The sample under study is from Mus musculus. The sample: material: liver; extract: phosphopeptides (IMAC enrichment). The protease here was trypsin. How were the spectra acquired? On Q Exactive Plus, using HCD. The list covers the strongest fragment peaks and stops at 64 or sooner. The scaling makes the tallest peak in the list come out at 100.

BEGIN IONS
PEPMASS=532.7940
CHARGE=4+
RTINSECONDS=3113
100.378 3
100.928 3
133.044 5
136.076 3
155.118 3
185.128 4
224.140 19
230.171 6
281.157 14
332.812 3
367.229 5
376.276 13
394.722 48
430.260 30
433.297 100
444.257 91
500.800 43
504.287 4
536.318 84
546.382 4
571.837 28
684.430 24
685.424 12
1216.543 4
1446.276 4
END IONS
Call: [TMT6plex]-HHGLNVLAALC[Carbamidomethyl]S[Phospho]IGK[TMT6plex] (prob. 0.99)
Modifications: a TMT 6/10/11-plex tag on the N-terminus, carbamidomethylation on C11, phosphorylation on S12 and a TMT 6/10/11-plex tag on K15
Molecular formula: C85[13C]8H157N24[15N]2O26PS
Explained intensity: 80%
Backbone bonds with an ion: 11 of 14
Source protein: Gasdermin-D (Gsdmd, Q9D8T2)
Observed mass: 2127.147 Da
Annotated peaks:
ion	m/z
y2	433.30
b6(2+)	444.26
b8(2+)	536.32
b5(2+)	394.72
b7(2+)	500.80
b9(2+)	571.84
b3(2+)	281.16
y1	376.28
whole tag	230.17
immonium C(cam)	133.04
b1	367.23
y3	546.38
b2	504.29
internal-LA	185.13